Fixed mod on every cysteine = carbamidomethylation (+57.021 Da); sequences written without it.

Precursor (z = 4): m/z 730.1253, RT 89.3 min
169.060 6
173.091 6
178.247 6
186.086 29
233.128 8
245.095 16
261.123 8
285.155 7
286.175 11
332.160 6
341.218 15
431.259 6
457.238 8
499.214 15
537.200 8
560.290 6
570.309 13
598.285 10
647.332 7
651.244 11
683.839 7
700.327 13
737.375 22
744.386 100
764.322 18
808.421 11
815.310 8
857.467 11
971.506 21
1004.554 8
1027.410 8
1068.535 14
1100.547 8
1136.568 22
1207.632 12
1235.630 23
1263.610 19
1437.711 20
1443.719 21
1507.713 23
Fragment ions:
285.155,y5²⁺
737.375,y7 +PA
808.421,y8 +A
1068.535,y10 +PY
457.238,b5
1136.568,b11
1235.630,b12 +V
683.839,b13²⁺ +M
1437.711,b14 +A
1207.632,a12
332.160,internal-PYA
341.218,internal-IIN
Proposed sequence: KGDGVIINHSDVMALEGLPYAPAYSATK
Conf.: 90%
Formula: C130H205N33O41S
Calculated monoisotopic mass: 2916.4691 Da
Precursor mass error: +1.0 ppm
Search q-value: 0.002
Likely co-fragmented peptide: ANVTALLPM[Oxidation]YENLPSENAVK (3+, m/z 730.71): b2 186.086, y4 431.259, y6 647.332, y7 744.386, y8 857.467, y10 1100.547, y11 1263.610, y13 1507.713

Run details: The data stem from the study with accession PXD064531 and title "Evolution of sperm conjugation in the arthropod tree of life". Spermatostyles microdissected from seminal vesicles, sperm removed, solubilised in Laemmli buffer, separated by SDS-PAGE into 4 slices, in-gel trypsin digestion; nanoLC C18 90 min gradient on Orbitrap Fusion Lumos, data-dependent top-20 CID MS/MS. Recorded for this sample: organism: Cuerna striata; material: spermatostyles (pooled from several males); extract: SDS-PAGE gel slice, in-gel tryptic digest; fraction: gel slice 4. Proteolytic enzyme: trypsin. The experiment used Orbitrap Fusion Lumos as its mass spectrometer.